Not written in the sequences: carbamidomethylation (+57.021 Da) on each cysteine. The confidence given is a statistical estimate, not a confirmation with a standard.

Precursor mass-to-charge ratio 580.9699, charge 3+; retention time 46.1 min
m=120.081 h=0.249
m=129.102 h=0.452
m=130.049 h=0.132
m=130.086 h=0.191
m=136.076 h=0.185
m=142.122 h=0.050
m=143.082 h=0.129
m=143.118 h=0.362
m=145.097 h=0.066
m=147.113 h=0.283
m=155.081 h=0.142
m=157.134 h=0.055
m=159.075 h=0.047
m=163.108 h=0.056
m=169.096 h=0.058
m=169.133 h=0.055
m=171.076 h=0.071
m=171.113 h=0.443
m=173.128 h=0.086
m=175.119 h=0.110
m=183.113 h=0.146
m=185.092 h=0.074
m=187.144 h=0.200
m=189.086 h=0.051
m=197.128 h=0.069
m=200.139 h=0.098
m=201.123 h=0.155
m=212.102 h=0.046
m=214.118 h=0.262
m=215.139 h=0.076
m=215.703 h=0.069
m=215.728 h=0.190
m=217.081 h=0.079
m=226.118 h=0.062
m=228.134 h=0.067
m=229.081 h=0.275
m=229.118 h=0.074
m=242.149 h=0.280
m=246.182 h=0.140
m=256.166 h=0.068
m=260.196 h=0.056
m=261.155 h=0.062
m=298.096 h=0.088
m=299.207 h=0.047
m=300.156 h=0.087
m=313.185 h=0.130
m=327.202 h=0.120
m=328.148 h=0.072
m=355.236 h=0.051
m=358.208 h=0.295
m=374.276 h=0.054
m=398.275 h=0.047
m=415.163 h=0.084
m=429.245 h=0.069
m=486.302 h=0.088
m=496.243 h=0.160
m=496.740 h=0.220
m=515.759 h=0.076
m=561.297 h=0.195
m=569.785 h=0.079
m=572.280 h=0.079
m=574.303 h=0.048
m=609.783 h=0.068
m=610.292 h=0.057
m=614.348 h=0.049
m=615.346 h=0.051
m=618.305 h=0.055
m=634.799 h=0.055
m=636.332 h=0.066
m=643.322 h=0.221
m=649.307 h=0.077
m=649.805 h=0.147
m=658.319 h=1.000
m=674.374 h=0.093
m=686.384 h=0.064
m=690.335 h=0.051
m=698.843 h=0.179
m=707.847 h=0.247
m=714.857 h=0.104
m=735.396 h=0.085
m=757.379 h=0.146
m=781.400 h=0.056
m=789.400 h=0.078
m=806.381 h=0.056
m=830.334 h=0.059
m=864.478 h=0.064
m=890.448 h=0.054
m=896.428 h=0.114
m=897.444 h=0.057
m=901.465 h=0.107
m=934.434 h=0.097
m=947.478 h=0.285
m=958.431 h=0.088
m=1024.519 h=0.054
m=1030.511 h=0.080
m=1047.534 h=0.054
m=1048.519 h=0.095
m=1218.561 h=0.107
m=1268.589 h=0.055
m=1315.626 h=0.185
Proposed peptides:
- VAAALPGMENTAEKPNK | almost certain
Modified residues: none
Error: +0.1 ppm
Explained intensity: 42%
Observed mass: 1739.888 Da
Stretches of unproven order: V1-A2, G7-M8, N10-T11
Matched peaks:
129.10  y1-H2O
130.09  y1-NH3
143.12  a2
147.11  y1
171.11  b2
214.12  int. AAA
242.15  b3
256.17  int. AAL
261.16  y2
313.19  b4
327.20  int. AAAL
358.21  y3
415.16  int. PGME
486.30  y4
515.76  y9^2
572.28  y10-H2O^2
609.78  y11^2
615.35  y5
649.31  y12-H2O^2
649.81  y12-NH3^2
658.32  y12^2
686.38  y6
714.86  y13^2
901.47  y8
1030.51  y9
1218.56  y11
1315.63  y12

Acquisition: The digestion used trypsin. The measurements used Q Exactive HF-X as the mass spectrometer and HCD for fragmentation.